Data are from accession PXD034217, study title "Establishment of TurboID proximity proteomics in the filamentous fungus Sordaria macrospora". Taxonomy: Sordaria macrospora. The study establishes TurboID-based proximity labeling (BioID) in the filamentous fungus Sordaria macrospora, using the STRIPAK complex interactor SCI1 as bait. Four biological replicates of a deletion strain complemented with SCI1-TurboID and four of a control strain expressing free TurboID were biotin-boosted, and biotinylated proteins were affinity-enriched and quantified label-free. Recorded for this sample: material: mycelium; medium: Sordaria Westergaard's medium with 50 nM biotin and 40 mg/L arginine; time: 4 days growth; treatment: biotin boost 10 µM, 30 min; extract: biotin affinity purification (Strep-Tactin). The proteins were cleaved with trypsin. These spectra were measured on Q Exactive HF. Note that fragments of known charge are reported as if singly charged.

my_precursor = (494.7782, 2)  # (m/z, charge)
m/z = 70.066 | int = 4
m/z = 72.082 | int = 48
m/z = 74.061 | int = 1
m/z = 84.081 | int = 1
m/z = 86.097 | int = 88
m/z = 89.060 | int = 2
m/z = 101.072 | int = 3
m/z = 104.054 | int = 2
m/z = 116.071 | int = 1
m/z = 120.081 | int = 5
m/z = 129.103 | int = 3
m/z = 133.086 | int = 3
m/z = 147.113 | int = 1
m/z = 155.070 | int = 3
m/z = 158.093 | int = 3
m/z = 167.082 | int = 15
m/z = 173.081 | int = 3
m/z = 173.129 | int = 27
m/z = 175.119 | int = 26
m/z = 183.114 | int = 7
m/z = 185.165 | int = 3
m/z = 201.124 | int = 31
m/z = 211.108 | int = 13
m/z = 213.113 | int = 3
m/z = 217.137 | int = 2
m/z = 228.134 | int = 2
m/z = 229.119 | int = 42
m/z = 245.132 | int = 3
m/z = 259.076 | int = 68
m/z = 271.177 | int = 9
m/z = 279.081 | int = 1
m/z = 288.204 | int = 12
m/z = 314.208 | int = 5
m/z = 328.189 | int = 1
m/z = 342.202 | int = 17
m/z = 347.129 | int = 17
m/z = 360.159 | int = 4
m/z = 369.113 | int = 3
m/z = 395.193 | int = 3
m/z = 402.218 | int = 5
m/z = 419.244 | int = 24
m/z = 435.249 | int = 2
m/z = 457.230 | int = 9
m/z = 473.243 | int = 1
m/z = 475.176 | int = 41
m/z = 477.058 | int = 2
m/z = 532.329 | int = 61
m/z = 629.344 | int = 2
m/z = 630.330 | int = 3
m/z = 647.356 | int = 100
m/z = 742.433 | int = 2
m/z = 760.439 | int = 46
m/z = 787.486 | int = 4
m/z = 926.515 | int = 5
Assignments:
m/z 175.119: y1
m/z 288.204: y2
m/z 419.244: y3
m/z 532.329: y4
m/z 647.356: y5
m/z 760.439: y6
m/z 229.119: b2
m/z 342.202: b3
m/z 457.230: b4
m/z 158.093: y1-NH3
m/z 271.177: y2-NH3
m/z 402.218: y3-NH3
m/z 629.344: y5-H2O
m/z 630.330: y5-NH3
m/z 742.433: y6-H2O
m/z 211.108: b2-H2O
m/z 201.124: a2
m/z 314.208: a3
m/z 217.137: int LM-CO
m/z 245.132: int LM
m/z 328.189: int VLD
m/z 360.159: int DLM
m/z 473.243: int LDLM
m/z 72.082: Imm-V
m/z 74.061: Imm-T
m/z 86.097: Imm-L/I
m/z 104.054: Imm-M
Interpretation: (fo)-TVLDLMLR - medium / T(fo)VLDLMLR - very low